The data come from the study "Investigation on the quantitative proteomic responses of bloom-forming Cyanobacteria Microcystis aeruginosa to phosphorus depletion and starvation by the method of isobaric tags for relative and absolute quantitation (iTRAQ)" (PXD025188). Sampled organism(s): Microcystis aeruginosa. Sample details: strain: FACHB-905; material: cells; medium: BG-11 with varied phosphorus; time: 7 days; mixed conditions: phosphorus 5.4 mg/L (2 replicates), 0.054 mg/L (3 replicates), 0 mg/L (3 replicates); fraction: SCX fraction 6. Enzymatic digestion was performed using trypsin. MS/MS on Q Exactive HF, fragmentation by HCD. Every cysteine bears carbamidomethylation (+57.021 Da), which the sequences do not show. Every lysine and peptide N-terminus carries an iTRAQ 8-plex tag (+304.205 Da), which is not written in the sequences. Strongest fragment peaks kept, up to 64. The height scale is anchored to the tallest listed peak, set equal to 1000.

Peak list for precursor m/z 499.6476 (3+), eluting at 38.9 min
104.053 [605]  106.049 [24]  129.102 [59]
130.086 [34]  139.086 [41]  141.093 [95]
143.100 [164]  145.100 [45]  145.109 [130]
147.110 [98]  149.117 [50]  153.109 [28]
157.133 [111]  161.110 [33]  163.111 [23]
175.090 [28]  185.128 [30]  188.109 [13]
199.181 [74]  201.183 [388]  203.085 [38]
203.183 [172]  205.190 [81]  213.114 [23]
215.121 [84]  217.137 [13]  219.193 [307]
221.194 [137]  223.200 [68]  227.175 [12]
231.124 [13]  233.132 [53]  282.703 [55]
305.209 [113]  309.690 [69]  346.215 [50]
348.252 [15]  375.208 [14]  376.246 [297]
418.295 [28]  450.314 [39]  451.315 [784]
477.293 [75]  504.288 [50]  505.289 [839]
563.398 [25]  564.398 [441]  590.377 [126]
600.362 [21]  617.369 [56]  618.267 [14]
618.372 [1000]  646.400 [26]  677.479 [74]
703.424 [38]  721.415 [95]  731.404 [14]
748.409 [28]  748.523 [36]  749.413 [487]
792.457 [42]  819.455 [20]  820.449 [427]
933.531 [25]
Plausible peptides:
1. AELMAILK (prob. 0.99)
Chemical formula: C54[13C]14H121N15[15N]2O17S | Monoisotopic mass: 1495.9257 Da | Error: -3.2 ppm | Bond coverage: 7 of 7 | Species: Microcystis aeruginosa | Precursor neutral mass: 1495.921 Da | Order not shown by the fragments: none
Interpreted peaks: imm M at 104.053; int(AI-CO) at 157.133; int(MA-CO) at 175.090; int(AI) at 185.128; int(IL-CO) at 199.181; int(MA) at 203.085; int(IL) at 227.175; y2++ at 282.703; tag ion at 305.209; a1 at 348.252; b1 at 376.246; y1 at 451.315; a2 at 477.293; b2 at 505.289; y2 at 564.398; a3 at 590.377; b3-H2O at 600.362; b3 at 618.372; y3 at 677.479; a4 at 721.415; b4-H2O at 731.404; y4 at 748.523; b4 at 749.413; a5 at 792.457; b5 at 820.449; b6 at 933.531